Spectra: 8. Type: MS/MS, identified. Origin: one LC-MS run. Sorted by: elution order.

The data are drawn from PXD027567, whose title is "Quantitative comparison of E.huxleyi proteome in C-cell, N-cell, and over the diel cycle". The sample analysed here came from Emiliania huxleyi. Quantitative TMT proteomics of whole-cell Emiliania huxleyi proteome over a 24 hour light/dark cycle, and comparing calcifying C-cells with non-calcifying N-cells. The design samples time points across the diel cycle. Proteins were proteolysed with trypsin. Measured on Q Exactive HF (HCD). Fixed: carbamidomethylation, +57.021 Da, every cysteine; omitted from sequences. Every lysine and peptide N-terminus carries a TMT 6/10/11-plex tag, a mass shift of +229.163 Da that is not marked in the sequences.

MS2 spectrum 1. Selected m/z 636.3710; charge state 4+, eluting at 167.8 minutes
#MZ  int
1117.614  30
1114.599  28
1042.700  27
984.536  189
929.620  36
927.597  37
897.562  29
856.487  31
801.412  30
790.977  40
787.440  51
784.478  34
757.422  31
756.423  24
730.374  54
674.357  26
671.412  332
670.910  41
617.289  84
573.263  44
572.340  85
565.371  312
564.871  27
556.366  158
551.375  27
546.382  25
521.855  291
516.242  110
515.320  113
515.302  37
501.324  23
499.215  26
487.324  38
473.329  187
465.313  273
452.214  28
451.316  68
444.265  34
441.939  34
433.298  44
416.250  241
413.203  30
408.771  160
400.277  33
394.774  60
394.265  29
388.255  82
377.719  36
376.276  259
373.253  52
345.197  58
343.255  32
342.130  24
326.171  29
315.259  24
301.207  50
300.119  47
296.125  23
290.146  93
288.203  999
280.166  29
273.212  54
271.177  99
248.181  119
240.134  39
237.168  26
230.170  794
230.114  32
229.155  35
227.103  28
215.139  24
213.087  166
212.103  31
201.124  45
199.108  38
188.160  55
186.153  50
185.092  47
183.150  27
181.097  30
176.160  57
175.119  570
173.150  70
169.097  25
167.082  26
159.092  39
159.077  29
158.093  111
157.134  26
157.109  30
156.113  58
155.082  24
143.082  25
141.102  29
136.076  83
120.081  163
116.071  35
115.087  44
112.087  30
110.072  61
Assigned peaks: 112.087 = imm R-NH3; 157.109 = y1-H2O; 158.093 = y1-NH3; 175.119 = y1; 212.103 = int. ASA-H2O; 230.114 = int. ASA; 230.170 = intact tag; 290.146 = y2; 300.119 = int. SPD; 326.171 = int. PDL; 342.130 = int. PED; 373.253 = b3++; 408.771 = b4++; 413.203 = int. LSPD; 465.313 = b5++; 499.215 = y4-NH3; 516.242 = y4; 521.855 = b6++; 556.366 = b7-H2O++; 565.371 = b7++; 617.289 = y5; 671.412 = b9++; 730.374 = y6; 790.977 = b12-H2O++; 801.412 = y7; 929.620 = b5; 1042.700 = b6
Best candidate: KASALLSPDLGSAAALTPEDR picked at isotope +1
Match probability: 90%
Modified residues: only the fixed ones
Cleavages seen: 12 of 20
Residues the ladder does not order: K1-S3, P8-D9, L10-A14, P18-E19

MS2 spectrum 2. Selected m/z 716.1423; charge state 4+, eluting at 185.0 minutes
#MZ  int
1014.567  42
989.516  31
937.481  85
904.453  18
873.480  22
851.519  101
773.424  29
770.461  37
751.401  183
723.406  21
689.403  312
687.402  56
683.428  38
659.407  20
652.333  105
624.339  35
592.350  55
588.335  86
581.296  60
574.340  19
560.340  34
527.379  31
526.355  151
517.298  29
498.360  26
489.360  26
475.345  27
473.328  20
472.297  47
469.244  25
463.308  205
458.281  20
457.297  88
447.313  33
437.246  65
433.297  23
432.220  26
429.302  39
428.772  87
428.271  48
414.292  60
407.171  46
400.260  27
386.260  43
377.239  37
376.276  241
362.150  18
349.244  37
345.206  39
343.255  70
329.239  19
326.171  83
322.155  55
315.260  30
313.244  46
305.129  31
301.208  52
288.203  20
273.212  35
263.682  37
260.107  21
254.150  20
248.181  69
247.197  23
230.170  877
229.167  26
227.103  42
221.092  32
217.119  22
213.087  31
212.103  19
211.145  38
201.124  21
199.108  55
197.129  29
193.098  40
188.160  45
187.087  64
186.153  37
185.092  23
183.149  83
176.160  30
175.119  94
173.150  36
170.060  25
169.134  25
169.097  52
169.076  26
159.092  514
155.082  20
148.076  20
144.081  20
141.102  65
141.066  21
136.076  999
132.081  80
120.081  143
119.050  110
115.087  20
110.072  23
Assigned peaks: 120.081 = imm F; 136.076 = imm Y; 141.102 = int. PA-CO; 159.092 = imm W; 169.097 = int. PA; 183.149 = int. PL-CO; 185.092 = int. DP-CO; 193.098 = int. YG-CO; 199.108 = int. PE-CO; 211.145 = int. PL; 213.087 = int. DP; 221.092 = int. YG; 227.103 = int. PE; 230.170 = intact tag; 326.171 = int. PLD; 345.206 = y4++; 349.244 = a1; 376.276 = y1; 377.239 = b1; 407.171 = int. WYG; 429.302 = int. AK; 463.308 = y2; 517.298 = b3-CH4SO; 526.355 = int. PAK; 574.340 = y3-H2O; 581.296 = b3; 588.335 = b4-CH4SO; 592.350 = y3; 624.339 = a4; 652.333 = b4; 683.428 = int. KPLD; 687.402 = b5-CH4SO; 689.403 = y4; 723.406 = a5; 751.401 = b5; 770.461 = y10++; 851.519 = int. PAKPLD; 873.480 = b6-CH4SO; 937.481 = b6; 1014.567 = y7
Best candidate: FM(ox)GAVWYGYPAKPLDPESK picked at isotope +2
Match probability: 99%
Modified residues: oxidation on M2
Cleavages seen: 11 of 18
Source protein: Nitroreductase domain-containing protein (EMIHUDRAFT_352067, R1DF81)
Protein positions: 185-203
Residues the ladder does not order: M2-G3, Y7-Y9, P10-K12, P13-D15

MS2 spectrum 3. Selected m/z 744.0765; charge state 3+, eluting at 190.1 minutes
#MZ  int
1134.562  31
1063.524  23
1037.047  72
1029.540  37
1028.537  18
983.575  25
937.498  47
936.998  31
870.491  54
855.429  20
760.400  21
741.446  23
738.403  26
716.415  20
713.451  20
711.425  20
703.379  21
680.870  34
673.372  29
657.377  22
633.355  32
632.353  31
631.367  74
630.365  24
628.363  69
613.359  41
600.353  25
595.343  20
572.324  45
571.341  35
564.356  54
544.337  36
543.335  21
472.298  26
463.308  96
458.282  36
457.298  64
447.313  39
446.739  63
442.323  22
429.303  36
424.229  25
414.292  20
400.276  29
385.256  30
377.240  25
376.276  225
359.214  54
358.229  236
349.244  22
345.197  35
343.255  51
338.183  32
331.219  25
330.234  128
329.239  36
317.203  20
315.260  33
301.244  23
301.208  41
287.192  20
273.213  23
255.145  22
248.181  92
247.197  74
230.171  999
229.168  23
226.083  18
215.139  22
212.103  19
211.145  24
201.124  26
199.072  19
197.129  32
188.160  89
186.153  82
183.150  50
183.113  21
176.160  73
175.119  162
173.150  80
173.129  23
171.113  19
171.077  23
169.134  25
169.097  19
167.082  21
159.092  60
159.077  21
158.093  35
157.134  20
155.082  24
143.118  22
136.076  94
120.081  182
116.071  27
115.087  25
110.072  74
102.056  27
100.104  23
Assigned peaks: 102.056 = imm E; 120.081 = imm F; 230.171 = intact tag; 330.234 = a1; 358.229 = b1; 376.276 = y1; 429.303 = a2; 457.298 = b2; 463.308 = y2; 564.356 = y3; 571.341 = b3; 628.363 = b4; 680.870 = y10++; 711.425 = y4; 713.451 = a5; 738.403 = precursor-NH3+++; 741.446 = b5; 870.491 = b6; 936.998 = y15++; 937.498 = y15++ iso1; 983.575 = b7; 1063.524 = y7; 1134.562 = y8
Best candidate: QVNGIELIASENFTSK + a sodium ion in place of a proton (+21.982 Da) (site open)
Match probability: 90%
Source protein: Serine hydroxymethyltransferase (EMIHUDRAFT_433725, R1DPF5)
Protein positions: 27-42

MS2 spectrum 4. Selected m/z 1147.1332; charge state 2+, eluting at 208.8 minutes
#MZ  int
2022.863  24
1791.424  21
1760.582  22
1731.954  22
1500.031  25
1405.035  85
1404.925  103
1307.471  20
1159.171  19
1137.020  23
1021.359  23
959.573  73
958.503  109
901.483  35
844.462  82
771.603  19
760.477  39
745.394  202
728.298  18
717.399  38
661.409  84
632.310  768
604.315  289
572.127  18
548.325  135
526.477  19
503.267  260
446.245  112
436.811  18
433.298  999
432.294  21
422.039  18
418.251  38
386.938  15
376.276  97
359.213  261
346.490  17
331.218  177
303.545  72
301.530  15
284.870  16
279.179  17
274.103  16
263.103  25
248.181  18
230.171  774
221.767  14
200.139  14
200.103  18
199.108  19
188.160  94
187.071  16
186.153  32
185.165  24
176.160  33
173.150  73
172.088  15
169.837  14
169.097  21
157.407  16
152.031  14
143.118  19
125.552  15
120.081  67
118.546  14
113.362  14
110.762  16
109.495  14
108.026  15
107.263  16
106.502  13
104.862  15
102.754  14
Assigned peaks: 120.081 = imm F; 187.071 = int. GE; 200.103 = int. AQ; 230.171 = intact tag; 263.103 = int. FD; 274.103 = int. SGE; 331.218 = a1; 359.213 = b1; 376.276 = y1; 418.251 = a2; 433.298 = y2; 446.245 = b2; 503.267 = b3; 548.325 = y3; 604.315 = a4; 632.310 = b4; 661.409 = y4; 717.399 = a5; 745.394 = b5; 760.477 = y5; 844.462 = b6; 901.483 = b7; 958.503 = b8; 959.573 = y7
Best candidate: ESGEIVGGIFDAQVLDGK picked at isotope +1
Match probability: 99%
Modified residues: only the fixed ones
Cleavages seen: 14 of 17
Source protein: 50S ribosomal protein L10 (EMIHUDRAFT_443529, R1EH59)
Protein positions: 153-170
Residues the ladder does not order: I9-D11, A12-Q13

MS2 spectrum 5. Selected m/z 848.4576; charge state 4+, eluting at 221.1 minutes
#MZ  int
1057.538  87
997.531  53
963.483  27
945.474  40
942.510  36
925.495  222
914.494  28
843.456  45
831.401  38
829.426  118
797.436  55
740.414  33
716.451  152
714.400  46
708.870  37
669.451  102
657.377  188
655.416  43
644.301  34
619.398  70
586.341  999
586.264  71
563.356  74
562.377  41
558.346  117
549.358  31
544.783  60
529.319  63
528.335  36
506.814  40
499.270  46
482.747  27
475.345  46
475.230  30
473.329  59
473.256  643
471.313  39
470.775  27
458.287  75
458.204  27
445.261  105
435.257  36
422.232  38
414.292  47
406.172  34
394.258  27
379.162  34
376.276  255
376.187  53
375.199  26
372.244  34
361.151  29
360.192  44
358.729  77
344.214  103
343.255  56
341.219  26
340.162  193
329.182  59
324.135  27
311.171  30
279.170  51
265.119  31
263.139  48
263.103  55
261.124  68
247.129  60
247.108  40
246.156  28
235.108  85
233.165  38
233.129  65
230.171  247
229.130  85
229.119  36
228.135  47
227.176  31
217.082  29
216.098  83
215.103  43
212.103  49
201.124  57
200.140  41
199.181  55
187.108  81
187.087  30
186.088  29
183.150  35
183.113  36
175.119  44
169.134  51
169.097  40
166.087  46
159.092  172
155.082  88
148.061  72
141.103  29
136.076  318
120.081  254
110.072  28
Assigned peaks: 136.076 = imm Y; 159.092 = imm W; 230.171 = intact tag; 358.729 = y5++; 372.244 = b2; 376.276 = y1; 471.313 = b3; 475.345 = y2; 528.335 = b4; 562.377 = y3; 619.398 = y4; 657.377 = b5; 716.451 = y5; 843.456 = b6; 914.494 = b7; 942.510 = y8-NH3; 997.531 = b8-H2O
Best candidate: AAVGEWATVTDSANSAPYVLVVDGAPGSVK picked at isotope +1
Match probability: 90%
Modified residues: only the fixed ones
Cleavages seen: 11 of 29
Residues the ladder does not order: A1-A2, T8-A25

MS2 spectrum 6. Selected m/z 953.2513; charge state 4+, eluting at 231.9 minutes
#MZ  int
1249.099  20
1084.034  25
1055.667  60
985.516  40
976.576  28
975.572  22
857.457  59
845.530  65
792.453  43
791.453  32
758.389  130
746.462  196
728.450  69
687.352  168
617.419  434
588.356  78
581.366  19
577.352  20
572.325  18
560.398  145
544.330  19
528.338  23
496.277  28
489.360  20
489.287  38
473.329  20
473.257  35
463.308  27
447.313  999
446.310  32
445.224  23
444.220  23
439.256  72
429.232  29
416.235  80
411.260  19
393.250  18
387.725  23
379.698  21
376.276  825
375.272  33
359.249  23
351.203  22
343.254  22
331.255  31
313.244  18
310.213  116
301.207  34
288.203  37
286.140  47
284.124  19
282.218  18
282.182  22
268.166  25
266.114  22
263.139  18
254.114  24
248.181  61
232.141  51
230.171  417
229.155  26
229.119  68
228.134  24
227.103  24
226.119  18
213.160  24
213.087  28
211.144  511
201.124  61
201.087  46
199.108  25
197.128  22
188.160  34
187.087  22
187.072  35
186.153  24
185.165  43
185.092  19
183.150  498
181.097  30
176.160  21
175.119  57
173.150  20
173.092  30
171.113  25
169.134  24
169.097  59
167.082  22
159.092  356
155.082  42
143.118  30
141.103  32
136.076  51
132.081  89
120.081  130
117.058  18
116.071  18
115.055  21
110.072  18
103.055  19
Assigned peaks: 110.072 = imm H; 120.081 = imm F; 141.103 = int. AP-CO; 143.118 = int. AV-CO; 159.092 = imm W; 169.097 = int. AP; 171.113 = int. AV; 173.092 = int. AE-CO; 183.150 = int. PL-CO; 185.165 = int. LV-CO; 187.072 = int. DA; 201.087 = int. AE; 201.124 = int. VE-CO; 211.144 = int. PL; 213.160 = int. LV; 228.134 = int. VQ; 229.119 = int. VE; 230.171 = intact tag; 282.182 = int. APL; 286.140 = int. VDA; 301.207 = b1; 310.213 = int. PLV; 359.249 = y1-NH3; 376.276 = y1; 416.235 = b2; 439.256 = int. PLVE; 447.313 = y2; 473.257 = b3; 496.277 = int. PLVEG; 528.338 = y8++; 544.330 = a4; 560.398 = y3; 572.325 = b4; 617.419 = y4; 687.352 = b5; 728.450 = y5-H2O; 746.462 = y5; 758.389 = b6; 845.530 = y6; 857.457 = b7; 985.516 = b8; 1055.667 = y8; 1084.034 = b19++
Best candidate: ADGVDAVQFVDNDALNHGVAEEWAPLVEGIAK picked at isotope +2
Match probability: 98%
Modified residues: only the fixed ones
Cleavages seen: 16 of 31
Residues the ladder does not order: F9-V19, A20-A24, P25-L26

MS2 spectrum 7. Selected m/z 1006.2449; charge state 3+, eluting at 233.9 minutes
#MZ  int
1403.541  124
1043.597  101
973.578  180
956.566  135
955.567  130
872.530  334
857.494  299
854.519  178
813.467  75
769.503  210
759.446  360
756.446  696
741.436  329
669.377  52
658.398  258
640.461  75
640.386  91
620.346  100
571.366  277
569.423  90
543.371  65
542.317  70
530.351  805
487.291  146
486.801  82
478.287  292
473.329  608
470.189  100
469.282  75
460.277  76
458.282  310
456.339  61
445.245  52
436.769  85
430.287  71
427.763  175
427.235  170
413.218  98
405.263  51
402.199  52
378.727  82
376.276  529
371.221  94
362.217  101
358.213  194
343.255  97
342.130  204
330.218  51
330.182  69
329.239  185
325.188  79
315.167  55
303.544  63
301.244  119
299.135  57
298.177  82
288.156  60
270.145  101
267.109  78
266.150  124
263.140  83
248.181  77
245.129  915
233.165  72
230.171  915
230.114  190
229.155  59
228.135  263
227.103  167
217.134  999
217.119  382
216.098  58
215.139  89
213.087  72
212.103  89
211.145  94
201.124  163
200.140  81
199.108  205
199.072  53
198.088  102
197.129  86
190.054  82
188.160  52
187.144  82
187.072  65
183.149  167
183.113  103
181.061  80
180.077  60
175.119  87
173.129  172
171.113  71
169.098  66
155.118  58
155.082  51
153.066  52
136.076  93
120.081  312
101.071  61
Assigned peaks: 101.071 = imm Q; 120.081 = imm F; 230.171 = intact tag; 270.145 = int. SSI-H2O; 288.156 = int. SSI; 298.177 = int. VTP; 301.244 = a1; 315.167 = int. SIN; 325.188 = int. NLP; 329.239 = b1; 358.213 = int. LPF; 376.276 = y1; 378.727 = y5++; 402.199 = int. SSIN; 430.287 = a2; 445.245 = int. PFIS; 458.282 = b2; 473.329 = y2; 530.351 = y3; 543.371 = a3; 571.366 = b3; 640.386 = b4-H2O; 658.398 = b4; 741.436 = b5-H2O; 756.446 = y5; 759.446 = b5; 854.519 = b6-H2O; 857.494 = y6; 872.530 = b6; 955.567 = b7-H2O; 956.566 = y7; 973.578 = b7; 1043.597 = y8
Best candidate: VELSTLTQSSINLPFISVTPEGPK picked at isotope +1
Match probability: 98%
Modified residues: only the fixed ones
Cleavages seen: 14 of 23
Source protein: Chaperone protein dnaK (dnaK, Q4G366)
Protein positions: 265-288
Residues the ladder does not order: Q8-I16, P20-E21

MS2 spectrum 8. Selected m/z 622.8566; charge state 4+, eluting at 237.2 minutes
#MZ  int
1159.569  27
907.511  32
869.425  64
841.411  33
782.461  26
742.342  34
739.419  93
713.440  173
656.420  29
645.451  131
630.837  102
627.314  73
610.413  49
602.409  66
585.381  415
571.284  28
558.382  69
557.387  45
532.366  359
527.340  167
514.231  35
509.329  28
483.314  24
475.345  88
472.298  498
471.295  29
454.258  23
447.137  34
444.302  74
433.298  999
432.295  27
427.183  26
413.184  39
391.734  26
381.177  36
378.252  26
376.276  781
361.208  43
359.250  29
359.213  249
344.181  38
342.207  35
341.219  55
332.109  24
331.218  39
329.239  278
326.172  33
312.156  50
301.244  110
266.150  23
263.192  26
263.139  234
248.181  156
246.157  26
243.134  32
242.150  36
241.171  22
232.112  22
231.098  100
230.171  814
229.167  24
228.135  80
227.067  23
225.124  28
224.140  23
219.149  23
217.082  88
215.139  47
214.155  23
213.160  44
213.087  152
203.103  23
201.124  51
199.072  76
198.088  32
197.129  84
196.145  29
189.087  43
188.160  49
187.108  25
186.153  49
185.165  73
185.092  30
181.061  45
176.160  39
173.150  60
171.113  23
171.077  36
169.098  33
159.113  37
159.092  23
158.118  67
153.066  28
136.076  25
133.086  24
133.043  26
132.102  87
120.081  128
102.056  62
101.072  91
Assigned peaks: 101.072 = imm Q; 102.056 = imm E; 185.165 = int. IV-CO; 189.087 = int. SE-CO; 197.129 = int. LT-H2O; 199.072 = int. SE-H2O; 203.103 = int. TE-CO; 213.087 = int. TE-H2O; 213.160 = int. IV; 214.155 = int. LQ-CO; 215.139 = int. LT; 217.082 = int. SE; 225.124 = int. EI-H2O; 228.135 = int. VQ; 230.171 = intact tag; 231.098 = int. TE; 242.150 = int. LQ; 243.134 = int. EI; 326.172 = int. LTE-H2O; 331.218 = a1; 332.109 = int. SED; 341.219 = int. IVQ; 344.181 = int. LTE; 359.213 = b1; 359.250 = y1-NH3; 376.276 = y1; 433.298 = y2; 444.302 = a2; 447.137 = int. SEDD; 472.298 = b2; 532.366 = y3; 557.387 = a3; 585.381 = b3; 645.451 = y4; 713.440 = b4; 782.461 = b5-H2O; 1159.569 = b8
Best candidate: ELLQSEDDLTEIVQLVGK picked at isotope +1
Match probability: 99%
Modified residues: only the fixed ones
Cleavages seen: 9 of 17
Residues the ladder does not order: S5-D8, L9-Q14